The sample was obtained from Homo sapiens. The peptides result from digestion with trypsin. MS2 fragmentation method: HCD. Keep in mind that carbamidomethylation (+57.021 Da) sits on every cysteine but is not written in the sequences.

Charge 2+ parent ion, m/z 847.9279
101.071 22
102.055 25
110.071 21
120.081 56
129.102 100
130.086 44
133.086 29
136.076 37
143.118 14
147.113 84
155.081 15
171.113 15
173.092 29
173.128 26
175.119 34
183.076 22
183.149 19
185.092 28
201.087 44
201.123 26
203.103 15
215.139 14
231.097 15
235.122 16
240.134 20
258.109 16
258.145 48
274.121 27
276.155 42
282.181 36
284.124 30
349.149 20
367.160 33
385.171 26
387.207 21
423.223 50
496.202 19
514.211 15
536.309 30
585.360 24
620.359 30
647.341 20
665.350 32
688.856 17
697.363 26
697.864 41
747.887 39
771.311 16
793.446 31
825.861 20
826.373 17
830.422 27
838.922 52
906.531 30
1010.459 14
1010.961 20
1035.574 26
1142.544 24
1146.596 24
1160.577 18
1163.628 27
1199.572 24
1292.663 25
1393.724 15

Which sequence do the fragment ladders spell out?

A precursor at m/z 847.9279 with charge 2+ means a neutral mass of 1693.841 Da.

y series, read from the C-terminus, beginning at water plus a proton (19.018):
y1 147.113: +128.095 = K
y2 276.155: +129.042 = E
y3 423.223: +147.068 = F
y4 536.309: +113.086 = L/I
y5 665.350: +129.041 = E
y6 793.446: +128.096 = K
y7 906.531: +113.085 = L/I
y8 1035.574: +129.043 = a gap consistent with E
y9 1163.628: +128.054 = Q
y10 1292.663: +129.035 = E
y11 1393.724: +101.061 = T
Going from the last y ion to the whole peptide (MH+): 301.12 = a gap consistent with D + W

These steps get as far as <gap 301.12>TEQ<gap 129.043>LKELFEK, leaving the gaps open. Read L as L or I.

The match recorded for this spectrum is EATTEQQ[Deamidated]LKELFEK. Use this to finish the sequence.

301.12 = EAT (calculated 301.127)
129.043 = Q[Deamidated] (calculated 129.043)
Whole peptide: calculated 1693.841 Da, measured 1693.841.

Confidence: 0.98
Peak annotations:
129.102  y1-18
147.113  y1
120.081  imm(F)
838.922  p-18^2
423.223  y3
258.145  y2-18
130.086  y1-17
201.087  b2
276.155  y2
697.864  y11^2 iso1
747.887  y12^2
665.350  y5
793.446  y6
906.531  y7
536.309  y4
284.124  b3-18
173.092  a2
185.092  TT-18 internal
1163.628  y9
385.171  b4-18
1035.574  y8
697.363  y11^2
1292.663  y10
102.055  a1
1146.596  y9-17
101.071  imm(Q)
183.076  b2-18
647.341  y5-18
688.856  y11-17^2
258.109  EQ internal
771.311  b7-18
514.211  b5-18
203.103  TT internal
231.097  TE internal
1393.724  y11